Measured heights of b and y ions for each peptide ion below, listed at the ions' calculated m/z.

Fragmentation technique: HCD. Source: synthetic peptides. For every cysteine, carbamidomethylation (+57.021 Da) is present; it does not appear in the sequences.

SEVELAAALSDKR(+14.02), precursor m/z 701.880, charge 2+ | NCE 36
317.230 = 100 = y2
845.484 = 97 = y8
217.082 = 95 = b2
774.447 = 81 = y7
703.410 = 48 = y6
958.568 = 47 = y9
316.150 = 44 = b3
445.193 = 34 = b4
1087.611 = 34 = y10
189.135 = 32 = y1
632.373 = 27 = y5
519.289 = 17 = y4
1186.679 = 8 = y11
479.788 = 6 = y9^2
558.277 = 6 = b5
423.246 = 5 = y8^2
544.309 = 5 = y10^2
629.314 = 5 = b6
387.727 = 4 = y7^2
432.257 = 4 = y3
593.843 = 4 = y11^2
700.351 = 3 = b7
352.208 = 2 = y6^2

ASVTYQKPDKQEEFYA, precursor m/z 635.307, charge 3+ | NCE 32
253.118 = 100 = y2
159.076 = 52 = b2
359.193 = 37 = b4
823.888 = 33 = y13^2
1126.505 = 31 = y9
752.868 = 21 = b13^2
826.402 = 21 = b14^2
773.365 = 13 = y12^2
873.423 = 11 = y14^2
258.145 = 10 = b3
400.187 = 8 = y3
522.256 = 8 = b5
691.833 = 7 = y11^2
1254.600 = 7 = y10
627.804 = 6 = y10^2
916.939 = 6 = y15^2
650.314 = 5 = b6
688.346 = 5 = b12^2
778.409 = 4 = b7
914.425 = 4 = y7
990.489 = 4 = b9
907.933 = 3 = b15^2
623.825 = 2 = b11^2
1382.659 = 2 = y11

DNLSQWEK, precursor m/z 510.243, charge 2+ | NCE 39
230.077 = 100 = b2
462.235 = 49 = y3
677.325 = 47 = y5
147.113 = 33 = y1
276.155 = 24 = y2
790.409 = 16 = y6
590.293 = 12 = y4
343.161 = 5 = b3

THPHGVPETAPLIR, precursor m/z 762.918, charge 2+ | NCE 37
896.520 = 100 = y8
1052.610 = 50 = y10
1286.722 = 30 = y12
239.114 = 29 = b2
1189.669 = 18 = y11
670.425 = 16 = y6
175.119 = 15 = y1
995.588 = 11 = y9
595.338 = 6 = y11^2
498.340 = 5 = y4
569.377 = 5 = y5
643.864 = 3 = y12^2

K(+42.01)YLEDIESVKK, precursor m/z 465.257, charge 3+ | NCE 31
334.176 = 100 = b2
590.351 = 72 = y5
691.330 = 63 = b5
461.308 = 60 = y4
447.260 = 47 = b3
275.208 = 41 = y2
147.113 = 28 = y1
947.504 = 26 = y8
818.462 = 22 = y7
576.303 = 19 = b4
703.435 = 13 = y6
352.221 = 6 = y6^2
530.798 = 6 = y9^2
231.158 = 4 = y4^2

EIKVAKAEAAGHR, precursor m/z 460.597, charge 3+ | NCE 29
569.328 = 100 = y11^2
505.281 = 76 = y10^2
511.274 = 69 = y5
455.746 = 60 = y9^2
440.236 = 58 = y4
369.199 = 43 = y3
640.316 = 27 = y6
175.119 = 26 = y1
711.353 = 22 = y7
356.180 = 21 = y7^2
420.228 = 19 = y8^2
256.140 = 12 = y5^2
243.134 = 9 = b2
320.662 = 8 = y6^2
220.622 = 6 = y4^2
470.297 = 6 = b4
506.295 = 6 = b10^2
312.178 = 4 = y2
541.334 = 4 = b5
910.485 = 4 = y9
371.229 = 3 = b3
435.258 = 3 = b8^2
603.336 = 3 = b12^2
185.103 = 2 = y3^2
370.737 = 2 = b7^2
625.870 = 2 = y12^2
669.429 = 2 = b6
839.448 = 2 = y8

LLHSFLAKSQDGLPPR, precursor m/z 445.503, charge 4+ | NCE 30
369.224 = 100 = y3
175.119 = 23 = y1
185.116 = 16 = y3^2
455.779 = 16 = b8^2
272.172 = 12 = y2
539.330 = 10 = y5
499.295 = 8 = b9^2
910.551 = 8 = b8
654.357 = 7 = y6
563.324 = 5 = b10^2
620.838 = 5 = b11^2
649.349 = 5 = b12^2
482.309 = 4 = y4
227.175 = 2 = b2
333.199 = 2 = b9^3
598.335 = 2 = b5
782.456 = 2 = b7
997.583 = 2 = b9
414.228 = 1 = b11^3

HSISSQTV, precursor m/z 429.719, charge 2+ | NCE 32
118.086 = 100 = y1
225.098 = 76 = b2
219.134 = 67 = y2
110.071 = 66 = immonium H
338.182 = 46 = b3
425.214 = 41 = b4
640.305 = 40 = b6
512.246 = 31 = b5
741.353 = 3 = b7

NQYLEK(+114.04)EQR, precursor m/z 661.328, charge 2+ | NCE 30
1079.548 = 100 = y7
916.485 = 94 = y6
243.109 = 69 = b2
803.401 = 59 = y5
406.172 = 41 = b3
674.358 = 31 = y4
175.119 = 19 = y1
432.220 = 19 = y3
303.178 = 16 = y2
604.307 = 14 = y8^2
540.278 = 11 = y7^2
519.256 = 8 = b4

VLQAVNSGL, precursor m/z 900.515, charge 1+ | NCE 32
412.255 = 100 = b4
341.218 = 65 = b3
511.324 = 21 = b5
213.160 = 12 = b2
390.198 = 12 = y4
625.367 = 10 = b6
276.155 = 8 = y3
489.267 = 6 = y5
712.399 = 6 = b7